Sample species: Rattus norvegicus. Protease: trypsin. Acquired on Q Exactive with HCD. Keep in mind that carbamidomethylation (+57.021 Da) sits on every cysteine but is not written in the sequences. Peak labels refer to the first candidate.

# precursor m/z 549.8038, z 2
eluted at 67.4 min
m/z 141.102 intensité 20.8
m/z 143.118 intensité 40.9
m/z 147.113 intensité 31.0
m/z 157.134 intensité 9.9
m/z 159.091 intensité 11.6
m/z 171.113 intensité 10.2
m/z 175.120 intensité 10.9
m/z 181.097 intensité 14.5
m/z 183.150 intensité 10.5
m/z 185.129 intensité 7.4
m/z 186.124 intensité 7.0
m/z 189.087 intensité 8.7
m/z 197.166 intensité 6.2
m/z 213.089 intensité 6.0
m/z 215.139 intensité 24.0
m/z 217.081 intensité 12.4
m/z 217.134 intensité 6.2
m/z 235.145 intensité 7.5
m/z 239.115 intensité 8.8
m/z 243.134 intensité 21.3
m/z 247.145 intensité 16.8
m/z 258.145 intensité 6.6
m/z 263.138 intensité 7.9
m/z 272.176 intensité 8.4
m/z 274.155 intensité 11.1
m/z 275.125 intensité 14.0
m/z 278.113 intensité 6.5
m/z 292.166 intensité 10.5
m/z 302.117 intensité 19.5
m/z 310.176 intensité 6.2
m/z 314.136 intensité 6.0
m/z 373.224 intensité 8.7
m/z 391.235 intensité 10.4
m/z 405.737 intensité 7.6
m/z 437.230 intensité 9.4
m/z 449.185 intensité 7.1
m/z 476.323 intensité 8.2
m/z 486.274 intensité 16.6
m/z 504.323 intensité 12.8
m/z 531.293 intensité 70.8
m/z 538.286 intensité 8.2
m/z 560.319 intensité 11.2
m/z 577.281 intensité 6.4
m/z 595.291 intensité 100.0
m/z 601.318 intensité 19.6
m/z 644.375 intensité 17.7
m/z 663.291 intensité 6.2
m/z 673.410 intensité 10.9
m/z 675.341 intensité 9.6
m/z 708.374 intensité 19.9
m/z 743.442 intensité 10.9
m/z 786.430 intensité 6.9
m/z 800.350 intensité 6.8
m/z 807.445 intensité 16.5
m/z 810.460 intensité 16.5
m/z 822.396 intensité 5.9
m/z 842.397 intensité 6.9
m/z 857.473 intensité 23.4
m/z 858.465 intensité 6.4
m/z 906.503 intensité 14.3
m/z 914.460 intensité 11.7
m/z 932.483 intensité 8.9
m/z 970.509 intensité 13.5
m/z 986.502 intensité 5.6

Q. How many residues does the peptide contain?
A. Number of residues: 9.

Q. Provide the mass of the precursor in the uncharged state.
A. First m/z − 1.00728, then × 2: 1097.593 Da.

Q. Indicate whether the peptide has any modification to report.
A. Yes. Mods: oxidation on M7.

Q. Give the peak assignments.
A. 147.113: y1, 274.155: b2-H2O, 292.166: b2, 302.117: int PGM(ox), 373.224: b3-H2O, 391.235: b3, 449.185: int PGM(ox)F, 476.323: a4, 504.323: b4, 531.293: y5-CH4SO, 595.291: y5, 644.375: y6-CH4SO, 708.374: y6, 743.442: y7-CH4SO, 807.445: y7, 906.503: y8-CH4SO, 970.509: y8

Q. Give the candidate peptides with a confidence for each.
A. KYVIPGM(ox)FK
Posterior probability: 99%
Other possibilities: n/a

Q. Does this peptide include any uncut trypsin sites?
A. Missed cleavage count: 1; located after K1.

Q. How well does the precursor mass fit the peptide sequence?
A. Computed m/z 549.8044, giving -1.2 ppm error.

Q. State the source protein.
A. Cytoplasmic aconitate hydratase (Aco1, Q63270), residues 602 to 610.

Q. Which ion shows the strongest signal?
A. Identity of m/z 595.291: y5 - the last 5 residues (PGMFK), charge 1+.